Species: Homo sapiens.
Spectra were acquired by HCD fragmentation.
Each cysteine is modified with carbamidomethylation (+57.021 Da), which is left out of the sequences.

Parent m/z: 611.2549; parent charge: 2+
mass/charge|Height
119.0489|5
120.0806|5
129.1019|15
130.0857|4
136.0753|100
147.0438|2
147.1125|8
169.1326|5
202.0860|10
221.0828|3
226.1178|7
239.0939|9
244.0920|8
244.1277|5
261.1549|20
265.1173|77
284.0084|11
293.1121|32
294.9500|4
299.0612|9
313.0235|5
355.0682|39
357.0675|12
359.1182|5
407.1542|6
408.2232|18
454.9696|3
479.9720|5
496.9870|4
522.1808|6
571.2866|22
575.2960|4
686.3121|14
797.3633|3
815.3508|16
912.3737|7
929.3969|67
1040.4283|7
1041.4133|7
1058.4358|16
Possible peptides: {"YENEDYFNK": "firm"}
Mods: none
Chemical formula: C55H72N12O20
Calculated monoisotopic mass: 1220.4986 Da
Precursor error: -2.7 ppm
Share of listed intensity explained: 77%
Bonds covered: 8 of 8
Species: Homo sapiens
Measured neutral mass: 1220.495 Da
Order not fixed by the main ion series: none
Fragment matches:
120.08 → imm F
129.10 → y1-H2O
130.09 → y1-NH3
136.08 → imm Y
147.11 → y1
244.09 → int(EN)
244.13 → y2-NH3
261.15 → y2
265.12 → a2
293.11 → b2
359.12 → int(NED)
407.15 → b3
408.22 → y3
522.18 → int(NEDY)
571.29 → y4
686.31 → y5
815.35 → y6
912.37 → y7-NH3
929.40 → y7
1040.43 → y8-H2O
1041.41 → y8-NH3
1058.44 → y8